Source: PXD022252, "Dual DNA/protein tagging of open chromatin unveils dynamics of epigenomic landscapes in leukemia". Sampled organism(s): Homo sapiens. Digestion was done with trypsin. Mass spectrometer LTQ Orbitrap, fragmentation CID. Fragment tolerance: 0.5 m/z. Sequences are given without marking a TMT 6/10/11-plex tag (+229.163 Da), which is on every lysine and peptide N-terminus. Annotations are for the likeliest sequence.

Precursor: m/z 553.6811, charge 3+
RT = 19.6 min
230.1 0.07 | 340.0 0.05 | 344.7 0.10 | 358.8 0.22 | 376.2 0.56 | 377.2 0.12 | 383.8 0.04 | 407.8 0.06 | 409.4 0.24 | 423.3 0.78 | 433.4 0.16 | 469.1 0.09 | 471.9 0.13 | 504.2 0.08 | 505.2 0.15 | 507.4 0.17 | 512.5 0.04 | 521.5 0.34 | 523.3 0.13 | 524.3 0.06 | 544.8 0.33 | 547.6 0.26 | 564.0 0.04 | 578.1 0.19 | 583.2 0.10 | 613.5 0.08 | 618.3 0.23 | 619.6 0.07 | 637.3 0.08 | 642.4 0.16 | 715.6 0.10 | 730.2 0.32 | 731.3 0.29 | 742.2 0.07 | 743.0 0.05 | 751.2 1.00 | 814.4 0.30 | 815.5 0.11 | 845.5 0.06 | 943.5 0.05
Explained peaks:
376.2: y1 +K
505.2: y2 +E
618.3: y3 +L
814.4: y5 +PV
407.8: y5 2+
943.5: y6 +E
358.8: b2 2+ +KE
845.5: b3 +E
423.3: b3 2+
471.9: b4 2+ +P
521.5: b5 2+ +V
578.1: b6 2+ +L
642.4: b7 2+ +E
512.5: b5-H2O 2+
547.6: precursor-H2O 3+
377.2: y1 13C
815.5: y5 13C
Hits:
#1 KEEPVLEK | confident, 99%
PTMs: only the fixed ones
Monoisotopic mass: 1658.0223 Da
Mass error: -0.5 ppm